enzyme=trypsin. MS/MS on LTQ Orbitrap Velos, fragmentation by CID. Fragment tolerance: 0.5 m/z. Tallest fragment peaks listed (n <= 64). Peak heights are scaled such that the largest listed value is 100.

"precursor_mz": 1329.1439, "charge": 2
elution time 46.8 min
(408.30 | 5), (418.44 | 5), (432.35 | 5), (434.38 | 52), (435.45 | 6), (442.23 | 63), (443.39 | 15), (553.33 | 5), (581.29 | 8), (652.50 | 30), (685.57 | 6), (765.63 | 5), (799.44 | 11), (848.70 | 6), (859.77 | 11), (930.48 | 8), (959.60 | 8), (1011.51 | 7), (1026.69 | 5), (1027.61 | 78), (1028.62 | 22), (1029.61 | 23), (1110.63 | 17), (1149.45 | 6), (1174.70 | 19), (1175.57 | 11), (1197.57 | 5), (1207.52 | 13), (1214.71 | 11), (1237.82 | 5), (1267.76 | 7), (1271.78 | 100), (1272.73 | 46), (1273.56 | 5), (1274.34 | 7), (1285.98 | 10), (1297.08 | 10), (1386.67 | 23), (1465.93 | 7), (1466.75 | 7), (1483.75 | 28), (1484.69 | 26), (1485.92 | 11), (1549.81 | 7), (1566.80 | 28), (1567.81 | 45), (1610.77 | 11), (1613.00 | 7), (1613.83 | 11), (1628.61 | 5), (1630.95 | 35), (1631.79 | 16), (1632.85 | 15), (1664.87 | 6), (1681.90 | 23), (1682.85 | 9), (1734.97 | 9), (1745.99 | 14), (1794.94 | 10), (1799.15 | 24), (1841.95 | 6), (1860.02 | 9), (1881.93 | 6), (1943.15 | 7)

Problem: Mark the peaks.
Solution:
- y4, 442.23
- y6 +QD, 685.57
- y8 +SS, 859.77
- y10 +GI, 1029.61
- y12 +GQ, 1214.71
- y15 +PDG, 1483.75
- y16 +M[+15.9949], 1630.95
- y17 +D, 1745.99
- b1 +[+304.2054]-E, 434.38
- b2 +F, 581.29
- b3 +A, 652.50
- b4 +F, 799.44
- b6 +LD, 1027.61
- b7 +M[+15.9949], 1174.70
- b14, 1799.15
- y10-H2O, 1011.51
- y12-NH3, 1197.57
- y15-H2O, 1465.93
- y16-H2O, 1613.00
- y16-NH3, 1613.83
- y18-NH3, 1841.95
- b12-H2O, 1610.77
- a2, 553.33
- y13 or b8, 1271.78
- b9 or y14, 1386.67
- b1 isotope, 435.45
- y4 isotope, 443.39
- b6 isotope, 1028.62
- b7 isotope, 1175.57
- y15 isotope, 1484.69
- y16 isotope, 1631.79

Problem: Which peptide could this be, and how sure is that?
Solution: {"[+304.2054]-EFAFLDM[+15.9949]PDGGQGISSQDGPLR": 0.99}

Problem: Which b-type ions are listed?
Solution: b1, b2, b3, b4, b6, b7 and b14.

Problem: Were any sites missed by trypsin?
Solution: No site was missed.

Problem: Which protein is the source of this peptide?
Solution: Gasdermin E (Gsdme, F1MAG0, Rattus norvegicus), residues 262 to 283.

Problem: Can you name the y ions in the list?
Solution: y4, y6, y8, y10, y12, y15, y16 and y17.